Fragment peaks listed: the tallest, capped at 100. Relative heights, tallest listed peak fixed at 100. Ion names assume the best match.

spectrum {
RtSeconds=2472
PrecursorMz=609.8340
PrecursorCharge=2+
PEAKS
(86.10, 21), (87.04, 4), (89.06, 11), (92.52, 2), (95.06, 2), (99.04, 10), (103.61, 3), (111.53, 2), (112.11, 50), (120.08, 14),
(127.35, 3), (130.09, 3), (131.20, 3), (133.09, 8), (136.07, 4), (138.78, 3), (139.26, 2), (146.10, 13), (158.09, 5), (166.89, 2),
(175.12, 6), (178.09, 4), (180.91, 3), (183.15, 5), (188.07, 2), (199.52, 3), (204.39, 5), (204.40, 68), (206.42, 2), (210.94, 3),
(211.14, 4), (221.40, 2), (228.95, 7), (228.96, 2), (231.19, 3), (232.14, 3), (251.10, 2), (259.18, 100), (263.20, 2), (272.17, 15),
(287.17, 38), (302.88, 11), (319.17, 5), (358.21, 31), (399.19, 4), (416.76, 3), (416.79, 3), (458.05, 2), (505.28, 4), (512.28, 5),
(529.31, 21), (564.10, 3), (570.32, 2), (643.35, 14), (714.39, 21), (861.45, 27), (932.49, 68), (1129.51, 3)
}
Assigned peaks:
175.12	y1
232.14	y2
319.17	y3
529.31	y5
643.35	y6
714.39	y7
861.45	y8
932.49	y9
287.17	b2
358.21	b3
505.28	b4
158.09	y1-NH3
512.28	y5-NH3
146.10	a1
259.18	a2
183.15	PL-CO internal
211.14	PL internal
86.10	L/I immonium
120.08	F immonium
Best hit: (+26)-FLAFANPLSGR (prob. 0.75)
Observed mass: 1217.653 Da

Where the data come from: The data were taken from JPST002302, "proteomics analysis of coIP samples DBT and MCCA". The sample was obtained from Mus musculus. Recorded for this sample: genotype: wild type; treatment: anti-MCCA antibody pull-down. Proteins were digested with trypsin. Instrument and fragmentation method: Q Exactive, HCD.